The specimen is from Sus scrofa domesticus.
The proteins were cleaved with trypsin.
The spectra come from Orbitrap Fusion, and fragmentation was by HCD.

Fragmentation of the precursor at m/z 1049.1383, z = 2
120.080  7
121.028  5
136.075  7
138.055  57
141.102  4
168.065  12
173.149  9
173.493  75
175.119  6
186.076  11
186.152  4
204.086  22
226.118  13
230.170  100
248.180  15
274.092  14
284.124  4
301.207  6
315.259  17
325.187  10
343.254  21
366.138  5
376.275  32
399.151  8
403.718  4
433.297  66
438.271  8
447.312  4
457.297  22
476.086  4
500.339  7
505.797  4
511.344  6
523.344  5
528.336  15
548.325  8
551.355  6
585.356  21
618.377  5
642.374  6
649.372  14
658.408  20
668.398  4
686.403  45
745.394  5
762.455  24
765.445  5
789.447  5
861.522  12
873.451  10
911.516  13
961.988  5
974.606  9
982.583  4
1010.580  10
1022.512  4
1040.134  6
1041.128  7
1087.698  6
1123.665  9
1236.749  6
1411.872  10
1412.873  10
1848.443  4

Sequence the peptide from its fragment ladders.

In neutral form, the 2+ precursor at m/z 1049.1383 has a mass of 2096.262 Da.

From the C-terminus, the y series, with water plus one proton (19.018) as its origin:
y1 376.275: +357.257 = K(+229.16)
y2 433.297: +57.022 = G
y3 548.325: +115.028 = D
y4 649.372: +101.047 = T
y5 762.455: +113.083 = L/I
y6 861.522: +99.067 = V
y7 974.606: +113.084 = L/I
y8 1087.698: +113.092 = L/I
y ion 1411.872: +324.174 = an unresolved gap
From the last y ion up to MH+: 685.40 = an unresolved gap

Start at 1.007 (a proton) and follow the b series from the N-terminus:
b1 343.254: +342.247 = L/I with the terminal +229.16
b2 457.297: +114.043 = N
b3 528.336: +71.039 = A
b4 585.356: +57.020 = G
b5 686.403: +101.047 = T
b7 911.516: +225.113 = a gap consistent with P + Q
b8 1010.580: +99.064 = V
b9 1123.665: +113.085 = L/I
b10 1236.749: +113.084 = L/I

Combined: [+229.1629]-LNAGT[225.113 Da]VLLVLTDGK[+229.1629]. These steps give only the mass of each gap. Leu and Ile weigh the same, so both are written L.

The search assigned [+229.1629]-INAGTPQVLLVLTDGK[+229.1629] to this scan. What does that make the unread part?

PQ accounts for the 225.113 gap (calc. 225.111).
Its calculated mass is 2096.261 Da, and the precursor gives 2096.262.

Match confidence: 99%
Labelled peaks: 226.118 is internal PQ, 230.170 is cleaved tag, 315.259 is a1, 325.187 is internal PQV, 343.254 is b1, 376.275 is y1, 433.297 is y2, 438.271 is internal PQVL, 457.297 is b2, 500.339 is a3, 528.336 is b3, 548.325 is y3, 551.355 is internal PQVLL, 585.356 is b4, 649.372 is y4, 658.408 is a5, 668.398 is b5-H2O, 686.403 is b5, 762.455 is y5, 765.445 is b6-H2O, 861.522 is y6, 911.516 is b7, 974.606 is y7, 982.583 is a8, 1010.580 is b8, 1040.134 is precursor-H2O^2, 1087.698 is y8, 1123.665 is b9, 1236.749 is b10, 1411.872 is y11, 1412.873 is y11 isotope